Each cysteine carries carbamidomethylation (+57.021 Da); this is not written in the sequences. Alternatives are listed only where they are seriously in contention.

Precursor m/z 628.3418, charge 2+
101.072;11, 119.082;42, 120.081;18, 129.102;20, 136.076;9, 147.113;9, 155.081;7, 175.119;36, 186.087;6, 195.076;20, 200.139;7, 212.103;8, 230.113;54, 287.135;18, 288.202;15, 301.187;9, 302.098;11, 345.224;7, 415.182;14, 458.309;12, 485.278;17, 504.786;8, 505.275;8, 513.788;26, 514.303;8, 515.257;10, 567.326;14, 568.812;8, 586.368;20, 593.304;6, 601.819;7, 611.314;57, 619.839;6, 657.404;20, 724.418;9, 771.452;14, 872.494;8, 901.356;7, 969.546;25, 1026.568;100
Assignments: 175.119 y1 +R, 288.202 y2 +L, 458.309 y4 +AV, 586.368 y5 +Q, 657.404 y6 +A, 771.452 y7 +N, 872.494 y8 +T, 969.546 y9 +P, 485.278 y9^2, 1026.568 y10 +G, 513.788 y10^2, 230.113 b2 +TQ, 287.135 b3 +G, 504.786 y10-18^2, 505.275 y10-17^2, 568.812 y11-18^2, 212.103 b2-18, 155.081 internal GP, 186.087 internal QG, 101.072 imm(Q)
Rank 1: TQGPTNAQAVLR, probability 0.99
Modified residues: none
Calculated monoisotopic mass: 1254.6680 Da
Error: +0.8 ppm
Matched intensity: 59%
Precursor neutral mass: 1254.669 Da
Residues whose order the peaks leave open: T1-Q2, A9-V10

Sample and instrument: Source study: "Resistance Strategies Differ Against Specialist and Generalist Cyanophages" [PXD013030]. Sample details: organism: Synechococcus; treatment: uninfected. For digestion, trypsin was used. For these measurements the instrument was Q Exactive and fragmentation was done by HCD.